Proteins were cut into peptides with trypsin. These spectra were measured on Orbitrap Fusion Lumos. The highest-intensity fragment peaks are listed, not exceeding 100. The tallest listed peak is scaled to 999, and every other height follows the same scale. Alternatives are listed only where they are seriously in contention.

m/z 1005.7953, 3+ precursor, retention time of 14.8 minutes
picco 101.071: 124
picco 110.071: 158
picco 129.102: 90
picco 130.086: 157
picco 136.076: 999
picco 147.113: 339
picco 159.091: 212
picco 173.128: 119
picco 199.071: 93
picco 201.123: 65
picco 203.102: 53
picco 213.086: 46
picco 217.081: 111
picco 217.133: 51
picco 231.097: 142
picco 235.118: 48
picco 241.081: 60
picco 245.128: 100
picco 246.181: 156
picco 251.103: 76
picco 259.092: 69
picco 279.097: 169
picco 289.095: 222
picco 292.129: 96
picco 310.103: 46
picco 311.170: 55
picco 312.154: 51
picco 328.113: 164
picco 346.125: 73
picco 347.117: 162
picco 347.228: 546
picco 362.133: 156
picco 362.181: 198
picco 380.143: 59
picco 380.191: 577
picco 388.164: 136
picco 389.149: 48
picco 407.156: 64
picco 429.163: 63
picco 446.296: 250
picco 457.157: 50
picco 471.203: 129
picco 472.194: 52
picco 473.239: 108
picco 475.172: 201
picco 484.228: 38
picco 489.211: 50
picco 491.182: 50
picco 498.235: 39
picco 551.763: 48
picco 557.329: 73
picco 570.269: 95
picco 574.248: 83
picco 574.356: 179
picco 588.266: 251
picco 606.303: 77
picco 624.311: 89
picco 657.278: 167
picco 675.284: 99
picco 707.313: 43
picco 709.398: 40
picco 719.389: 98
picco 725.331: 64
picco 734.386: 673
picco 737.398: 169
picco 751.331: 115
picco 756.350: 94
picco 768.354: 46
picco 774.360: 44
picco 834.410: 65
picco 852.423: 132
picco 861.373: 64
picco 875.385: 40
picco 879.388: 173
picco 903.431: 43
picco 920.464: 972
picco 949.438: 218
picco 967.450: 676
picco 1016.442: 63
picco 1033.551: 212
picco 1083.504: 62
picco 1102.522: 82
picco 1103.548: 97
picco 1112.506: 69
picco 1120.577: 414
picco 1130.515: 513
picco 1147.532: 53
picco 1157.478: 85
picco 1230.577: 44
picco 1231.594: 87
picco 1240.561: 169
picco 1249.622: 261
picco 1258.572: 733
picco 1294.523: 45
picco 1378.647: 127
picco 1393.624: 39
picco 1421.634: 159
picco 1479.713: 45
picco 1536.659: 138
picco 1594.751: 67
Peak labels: y1 +K 147.113, y2 +V 246.181, y3 +T 347.228, y4 +V 446.296, y5 +Q 574.356, y6 +C(cam) 734.386, y7 +W 920.464, y8 +L 1033.551, y9 +S 1120.577, y10 +E 1249.622, y12 +TE 1479.713, y13 +D 1594.751, b3 +EIH 380.191, b5 +PF 624.311, b6 +I 737.398, b7 +D 852.423, b8 +D 967.450, b8^2+ 484.228, b9 +Y 1130.515, b10 +Q 1258.572, b11 +Y 1421.634, b12 +D 1536.659, y1-18 129.102, y1-17 130.086, y5-17 557.329, y7-17 903.431, y9-17 1103.548, b3-18 362.181, b5-18 606.303, b6-18 719.389, b7-18 834.410, b8-18 949.438, b9-18 1112.506, b10-18 1240.561, a6 709.398, a9 1102.522, a10 1230.577, int. SL-28 173.128, int. DT-18 199.071, int. SL 201.123, int. TE-28 203.102, int. TE-18 213.086, int. DT 217.081, int. PF-28 217.133, int. TE 231.097, int. HP 235.118, int. EE-18 241.081, int. PF 245.128, int. DY-28 251.103, int. EE 259.092, int. DY 279.097, int. C(cam)Q 289.095, int. YQ 292.129, int. DTE-18 328.113, int. DTE 346.125, int. WC(cam) 347.117, int. YDT-18 362.133, int. YDT 380.143, int. C(cam)QV 388.164, int. DYQ 407.156, int. PFID 473.239, int. WC(cam)Q 475.172, int. C(cam)QVT 489.211, int. PFIDD 588.266, int. PFIDDY 751.331, immonium Q 101.071, immonium H 110.071, immonium Y 136.076, immonium W 159.091
Best hit: EIHPFIDDYQYDTEESLWC(cam)QVTVK
Confidence: 0.99
PTMs: carbamidomethylation on C19; Molecular formula: C136H195N31O45S; Monoisotopic mass: 3014.3644 Da; Error: -0.1 ppm; Intensity explained: 86%; Bond coverage: 19 of 23; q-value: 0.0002